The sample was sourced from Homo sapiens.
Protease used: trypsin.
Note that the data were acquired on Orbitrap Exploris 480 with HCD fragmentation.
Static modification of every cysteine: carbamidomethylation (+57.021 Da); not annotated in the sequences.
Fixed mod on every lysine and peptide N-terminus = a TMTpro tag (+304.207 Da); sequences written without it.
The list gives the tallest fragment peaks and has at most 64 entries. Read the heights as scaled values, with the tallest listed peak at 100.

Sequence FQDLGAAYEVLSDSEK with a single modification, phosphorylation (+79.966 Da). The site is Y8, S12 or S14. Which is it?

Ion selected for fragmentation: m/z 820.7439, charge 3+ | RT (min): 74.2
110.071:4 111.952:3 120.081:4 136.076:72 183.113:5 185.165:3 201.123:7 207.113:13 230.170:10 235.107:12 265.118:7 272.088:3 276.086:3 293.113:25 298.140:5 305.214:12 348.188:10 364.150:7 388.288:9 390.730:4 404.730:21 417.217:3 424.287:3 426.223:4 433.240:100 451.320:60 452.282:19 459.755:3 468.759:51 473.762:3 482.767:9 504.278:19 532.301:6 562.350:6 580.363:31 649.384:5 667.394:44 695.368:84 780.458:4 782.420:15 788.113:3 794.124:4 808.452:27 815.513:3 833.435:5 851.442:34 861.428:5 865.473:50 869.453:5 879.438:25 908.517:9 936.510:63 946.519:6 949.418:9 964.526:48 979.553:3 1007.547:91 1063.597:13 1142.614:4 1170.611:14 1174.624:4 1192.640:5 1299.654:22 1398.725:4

Putting the modification on S12 matches y3 at 667.394 and y4 at 782.420; putting it on S14 does not. What is seen for y5 at 949.418, b8 at 1170.611 and b9 at 1299.654 fits S12 and does not fit Y8. The site is S12, that is, FQDLGAAYEVLS(+79.97)DSEK.

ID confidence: 99%
Ions assigned:
* 120.08 = imm(F)
* 136.08 = imm(Y)
* 207.11 = AY-CO internal
* 235.11 = AY internal
* 265.12 = YE-CO internal
* 293.11 = YE internal
* 305.21 = cleaved tag
* 364.15 = AYE internal
* 424.29 = a1
* 426.22 = y5-H3PO4^2
* 451.32 = y1
* 452.28 = b1
* 482.77 = y6-H3PO4^2
* 532.30 = y7-H3PO4^2
* 562.35 = y2-H2O
* 580.36 = y2
* 649.38 = y3-H2O
* 667.39 = y3
* 695.37 = b3
* 780.46 = a4
* 782.42 = y4
* 808.45 = b4
* 851.44 = y5-H3PO4
* 865.47 = b5
* 908.52 = a6
* 936.51 = b6
* 949.42 = y5
* 964.53 = y6-H3PO4
* 979.55 = a7
* 1007.55 = b7
* 1063.60 = y7-H3PO4
* 1142.61 = a8
* 1170.61 = b8
* 1192.64 = y8-H3PO4
* 1299.65 = b9
* 1398.73 = b10